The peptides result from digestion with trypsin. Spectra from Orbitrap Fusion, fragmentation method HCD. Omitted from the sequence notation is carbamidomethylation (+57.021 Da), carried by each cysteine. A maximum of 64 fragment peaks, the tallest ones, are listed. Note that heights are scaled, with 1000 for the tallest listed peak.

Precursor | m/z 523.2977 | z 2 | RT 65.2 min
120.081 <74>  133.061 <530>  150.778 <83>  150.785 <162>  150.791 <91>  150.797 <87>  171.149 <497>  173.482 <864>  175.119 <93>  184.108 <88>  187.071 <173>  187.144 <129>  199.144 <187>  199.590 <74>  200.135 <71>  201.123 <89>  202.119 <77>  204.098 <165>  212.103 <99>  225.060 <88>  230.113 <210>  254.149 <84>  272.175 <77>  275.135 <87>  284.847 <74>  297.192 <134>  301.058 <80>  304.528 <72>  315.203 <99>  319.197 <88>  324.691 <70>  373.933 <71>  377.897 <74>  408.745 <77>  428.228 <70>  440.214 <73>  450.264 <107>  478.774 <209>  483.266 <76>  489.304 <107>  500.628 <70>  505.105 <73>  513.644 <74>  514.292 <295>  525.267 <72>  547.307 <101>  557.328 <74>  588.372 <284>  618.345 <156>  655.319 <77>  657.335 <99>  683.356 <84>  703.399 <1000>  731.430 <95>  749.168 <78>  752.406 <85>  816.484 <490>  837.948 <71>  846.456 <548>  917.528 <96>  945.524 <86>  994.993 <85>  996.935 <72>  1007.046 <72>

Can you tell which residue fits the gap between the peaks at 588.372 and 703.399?
The two peaks differ by 115.027; this matches aspartate (D), residue mass 115.027.

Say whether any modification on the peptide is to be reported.
None to report.

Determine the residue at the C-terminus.
Lysine, written K.

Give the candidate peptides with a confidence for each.
AGTLDVTAGLK (0.99)

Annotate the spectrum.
[(703.40, "y7+"), (816.48, "y8+"), (514.29, "parent-H2O++"), (588.37, "y6+"), (230.11, "b3+"), (478.77, "y10-H2O++"), (450.26, "y9-H2O++"), (489.30, "y5+"), (212.10, "b3-H2O+"), (917.53, "y9+"), (202.12, "a3+"), (408.75, "y8++"), (440.21, "b5-H2O+")]
Further peaks fit a co-eluting peptide: VVDLAEVTAK, 2+, precursor 522.80. Ions: b2+ 199.14, y3+ 319.20, y5+ 547.31, y6+ 618.35, y7+ 731.43, y8+ 846.46, y9+ 945.52